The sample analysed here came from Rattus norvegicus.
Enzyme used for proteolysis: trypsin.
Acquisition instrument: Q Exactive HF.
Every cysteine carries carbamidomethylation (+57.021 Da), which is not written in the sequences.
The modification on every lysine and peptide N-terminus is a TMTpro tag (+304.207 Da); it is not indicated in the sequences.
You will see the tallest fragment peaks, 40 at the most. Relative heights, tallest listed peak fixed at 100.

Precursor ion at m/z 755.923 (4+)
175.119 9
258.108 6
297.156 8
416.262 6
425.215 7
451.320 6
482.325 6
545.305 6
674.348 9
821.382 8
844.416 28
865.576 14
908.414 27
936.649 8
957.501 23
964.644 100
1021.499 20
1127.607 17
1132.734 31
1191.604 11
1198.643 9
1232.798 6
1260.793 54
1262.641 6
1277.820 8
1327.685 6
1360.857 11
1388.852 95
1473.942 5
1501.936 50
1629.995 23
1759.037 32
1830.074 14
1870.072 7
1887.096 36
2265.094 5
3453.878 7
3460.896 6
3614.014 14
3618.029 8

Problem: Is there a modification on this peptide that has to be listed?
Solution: The answer is yes: oxidation on M16.

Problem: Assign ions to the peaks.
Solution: y1 = 175.119; int QE = 258.108; int PAQ = 297.156; y3 = 416.262; int PAQQ = 425.215; y4 = 545.305; y5 = 674.348; y6 = 821.382; y7-CH4SO = 844.416; b2 = 865.576; y7 = 908.414; a3 = 936.649; y8-CH4SO = 957.501; b3 = 964.644; y8 = 1021.499; y10-CH4SO = 1127.607; b5 = 1132.734; y10 = 1191.604; y11-CH4SO = 1198.643; a6 = 1232.798; b6 = 1260.793; y11 = 1262.641; y12-CH4SO = 1327.685; a7 = 1360.857; b7 = 1388.852; a8 = 1473.942; b8 = 1501.936; b9 = 1629.995; b10 = 1759.037; b11 = 1830.074; b12-NH3 = 1870.072; b12 = 1887.096

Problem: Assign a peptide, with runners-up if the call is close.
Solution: QKVPAQQLQEAGILSM(ox)EELQR
Match probability: 0.99

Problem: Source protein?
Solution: Plectin (Plec, P30427), residues 2791 to 2811 (not unique: other genes encoding it, 1).

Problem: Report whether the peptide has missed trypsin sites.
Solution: 1 in total, after K2.